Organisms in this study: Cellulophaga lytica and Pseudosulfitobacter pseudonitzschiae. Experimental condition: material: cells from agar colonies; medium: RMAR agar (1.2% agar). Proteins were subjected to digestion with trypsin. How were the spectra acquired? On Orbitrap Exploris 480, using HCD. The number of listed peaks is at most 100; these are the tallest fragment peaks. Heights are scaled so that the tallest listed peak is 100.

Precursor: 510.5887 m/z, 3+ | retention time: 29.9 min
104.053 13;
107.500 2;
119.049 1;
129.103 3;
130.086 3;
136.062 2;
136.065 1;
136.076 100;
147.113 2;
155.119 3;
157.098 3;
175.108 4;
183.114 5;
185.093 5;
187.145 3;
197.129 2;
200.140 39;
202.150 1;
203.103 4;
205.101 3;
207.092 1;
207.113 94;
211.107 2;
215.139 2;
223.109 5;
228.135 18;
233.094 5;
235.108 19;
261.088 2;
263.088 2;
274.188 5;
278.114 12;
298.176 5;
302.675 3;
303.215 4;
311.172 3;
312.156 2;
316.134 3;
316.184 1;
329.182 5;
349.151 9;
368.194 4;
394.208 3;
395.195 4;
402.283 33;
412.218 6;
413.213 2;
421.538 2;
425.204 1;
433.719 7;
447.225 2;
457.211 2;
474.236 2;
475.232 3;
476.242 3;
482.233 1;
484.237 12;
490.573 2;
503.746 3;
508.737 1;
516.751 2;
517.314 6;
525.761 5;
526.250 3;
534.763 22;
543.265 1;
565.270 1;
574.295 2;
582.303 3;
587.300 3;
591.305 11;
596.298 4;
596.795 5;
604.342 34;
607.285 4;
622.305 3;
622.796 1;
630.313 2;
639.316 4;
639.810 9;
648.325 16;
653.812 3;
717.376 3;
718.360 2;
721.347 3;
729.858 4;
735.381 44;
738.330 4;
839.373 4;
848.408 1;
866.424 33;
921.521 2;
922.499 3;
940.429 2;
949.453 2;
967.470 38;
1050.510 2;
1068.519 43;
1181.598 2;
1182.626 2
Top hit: AYNLTTMMSDVRK
Confidence in the match: 0.99
PTMs: none
Molecular formula: C64H108N18O21S2
Error: +4.2 ppm
From protein: Zinc-dependent metalloprotease (Celly_0681, F0RBB3)
Location: 719-731
Protein's organism: Cellulophaga lytica
Precursor neutral mass: 1528.744 Da
Order not fixed by the main ion series: none
Peaks accounted for: {"147.113": "y(1)", "303.215": "y(2)", "402.283": "y(3)", "517.314": "y(4)", "604.342": "y(5)", "302.675": "y(5)++", "735.381": "y(6)", "368.194": "y(6)++", "866.424": "y(7)", "433.719": "y(7)++", "967.470": "y(8)", "484.237": "y(8)++", "1068.519": "y(9)", "534.763": "y(9)++", "1181.598": "y(10)", "591.305": "y(10)++", "648.325": "y(11)++", "729.858": "y(12)++", "235.108": "b(2)", "349.151": "b(3)", "129.103": "y(1)-H2O", "130.086": "y(1)-NH3", "717.376": "y(6)-H2O", "718.360": "y(6)-NH3", "848.408": "y(7)-H2O", "425.204": "y(7)-NH3++", "949.453": "y(8)-H2O", "475.232": "y(8)-H2O++", "1050.510": "y(9)-H2O", "525.761": "y(9)-H2O++", "526.250": "y(9)-NH3++", "582.303": "y(10)-H2O++", "639.316": "y(11)-H2O++", "639.810": "y(11)-NH3++", "721.347": "y(12)-NH3++", "207.113": "a(2)", "175.108": "int(TT-CO)", "185.093": "int(TT-H2O)", "187.145": "int(LT-CO)", "197.129": "int(LT-H2O)", "200.140": "int(NL-CO)", "203.103": "int(TT)", "205.101": "int(TM-CO)", "215.139": "int(LT)", "228.135": "int(NL)", "233.094": "int(TM)", "263.088": "int(MM)", "278.114": "int(YN)", "298.176": "int(LTT-H2O)", "311.172": "int(NLT-H2O)", "316.184": "int(LTT)", "329.182": "int(NLT)", "447.225": "int(LTTM)", "104.053": "imm(M)", "136.076": "imm(Y)"}